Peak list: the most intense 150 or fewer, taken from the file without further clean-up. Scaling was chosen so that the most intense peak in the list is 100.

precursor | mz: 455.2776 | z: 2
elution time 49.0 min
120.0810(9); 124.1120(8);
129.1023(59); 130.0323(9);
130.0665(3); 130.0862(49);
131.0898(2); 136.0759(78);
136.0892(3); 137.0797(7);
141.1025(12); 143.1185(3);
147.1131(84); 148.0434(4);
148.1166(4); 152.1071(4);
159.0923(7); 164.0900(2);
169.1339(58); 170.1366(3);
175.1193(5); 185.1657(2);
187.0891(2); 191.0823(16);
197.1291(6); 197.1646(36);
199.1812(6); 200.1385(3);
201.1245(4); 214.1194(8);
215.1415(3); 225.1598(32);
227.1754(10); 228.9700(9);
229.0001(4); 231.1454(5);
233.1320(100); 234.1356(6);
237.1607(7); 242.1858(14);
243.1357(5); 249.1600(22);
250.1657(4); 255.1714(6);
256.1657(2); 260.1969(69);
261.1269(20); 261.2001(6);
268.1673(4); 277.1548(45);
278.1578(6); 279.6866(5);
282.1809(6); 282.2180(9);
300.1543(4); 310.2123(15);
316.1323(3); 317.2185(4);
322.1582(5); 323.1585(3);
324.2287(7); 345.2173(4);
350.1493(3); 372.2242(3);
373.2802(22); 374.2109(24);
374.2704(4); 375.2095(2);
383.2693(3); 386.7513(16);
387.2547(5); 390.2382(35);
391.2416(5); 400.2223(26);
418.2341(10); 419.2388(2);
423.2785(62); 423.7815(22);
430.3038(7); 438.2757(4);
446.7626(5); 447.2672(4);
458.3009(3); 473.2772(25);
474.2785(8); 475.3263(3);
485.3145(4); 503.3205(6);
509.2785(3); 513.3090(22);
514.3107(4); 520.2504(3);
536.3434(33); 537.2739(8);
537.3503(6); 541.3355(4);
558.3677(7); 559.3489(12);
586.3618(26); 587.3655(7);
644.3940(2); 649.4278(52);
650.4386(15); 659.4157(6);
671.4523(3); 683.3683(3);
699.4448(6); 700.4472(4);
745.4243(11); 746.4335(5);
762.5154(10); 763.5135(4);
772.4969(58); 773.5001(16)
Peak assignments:
a_2: 233.1320
y_1: 147.1131
imm Y: 136.0759
y_2: 260.1969
precursor-CH4SO 2+: 423.2785
y_1-H2O: 129.1023
y_5: 649.4278
y_1-NH3: 130.0862
int(ILY): 390.2382
y_4: 536.3434
b_5-CH4SO: 586.3618
b_4-CH4SO: 473.2772
b_3: 374.2109
precursor-CH4SO 2+ isotope: 423.7815
y_3: 373.2802
b_2: 261.1269
b_3-CH4SO: 310.2123
y_2-H2O: 242.1858
b_6-H2O: 745.4243
y_6: 762.5154
b_4: 537.2739
b_4-CH4SO isotope: 474.2785
b_5-CH4SO isotope: 587.3655
imm Y isotope: 137.0797
y_4 isotope: 537.3503
b_2-CH4SO: 197.1291
a_2 isotope: 234.1356
y_2 isotope: 261.2001
b_6-CH4SO: 699.4448
int(ILYI): 503.3205
int(ILY) isotope: 391.2416
precursor-NH3 2+: 446.7626
b_6-H2O isotope: 746.4335
precursor-NH3 2+ isotope: 447.2672
y_6 isotope: 763.5135
y_1 isotope: 148.1166
b_6-CH4SO isotope: 700.4472
a_4: 509.2785
y_1-NH3 isotope: 131.0898
Leading candidate: M[Oxidation]ILYILK
Certainty: secure
Mods: oxidation on M1
Molecular formula: C44H76N8O10S
Theoretical neutral mass: 908.5405 Da
Mass error: +0.1 ppm
Backbone bonds with an ion: 6 of 6
Observed mass: 908.541 Da

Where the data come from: Recorded for this sample: organism: Metallosphaera javensis; material: whole cells; treatment: none (host monoculture). Digestion was done with trypsin. Acquired on Orbitrap Exploris 480 with HCD.